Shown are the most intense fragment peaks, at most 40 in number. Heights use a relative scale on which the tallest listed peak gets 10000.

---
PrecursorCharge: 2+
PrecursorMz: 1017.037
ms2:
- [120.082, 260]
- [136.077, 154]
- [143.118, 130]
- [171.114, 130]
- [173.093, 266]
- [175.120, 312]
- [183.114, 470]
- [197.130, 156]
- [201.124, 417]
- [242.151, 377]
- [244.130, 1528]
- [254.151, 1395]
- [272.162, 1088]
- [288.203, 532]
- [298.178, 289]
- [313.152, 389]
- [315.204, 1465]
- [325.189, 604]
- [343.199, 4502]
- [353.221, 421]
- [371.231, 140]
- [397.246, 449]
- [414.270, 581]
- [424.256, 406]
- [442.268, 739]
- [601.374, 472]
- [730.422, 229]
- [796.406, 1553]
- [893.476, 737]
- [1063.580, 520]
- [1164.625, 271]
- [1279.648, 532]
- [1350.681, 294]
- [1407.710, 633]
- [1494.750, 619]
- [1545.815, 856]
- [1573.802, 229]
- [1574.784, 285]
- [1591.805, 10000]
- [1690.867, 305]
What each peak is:
175.120: y1
288.203: y2
601.374: y5
730.422: y6
893.476: y7
1063.580: y9
1164.625: y10
1279.648: y11
1350.681: y12
1407.710: y13
1494.750: y14
1591.805: y15
796.406: y15 2+
1690.867: y16
201.124: b2
272.162: b3
343.199: b4
442.268: b5
1573.802: y15-H2O
1574.784: y15-NH3
183.114: b2-H2O
254.151: b3-H2O
325.189: b4-H2O
424.256: b5-H2O
315.204: a4
414.270: a5
143.118: AV-CO internal
171.114: AV internal
173.093: TA internal
197.130: VP internal
242.151: AAV internal
244.130: TAA internal
313.152: PSGA internal
136.077: imm(Y)
What it could be:
1. VTAAVPSGAS[Formyl]TGIYEALELR	probable
Backbone bonds with an ion: 15 of 19
Observed mass: 2032.059 Da

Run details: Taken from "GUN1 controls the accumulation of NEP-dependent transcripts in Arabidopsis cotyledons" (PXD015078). Species sampled: Arabidopsis thaliana. Experimental condition: strain: Col-0; genotype: wild type; material: seedlings (cotyledons); treatment: lincomycin; time: 6 days after sowing; extract: soluble protein fraction. Proteolysis: trypsin. Tandem mass spectra were obtained on Q Exactive.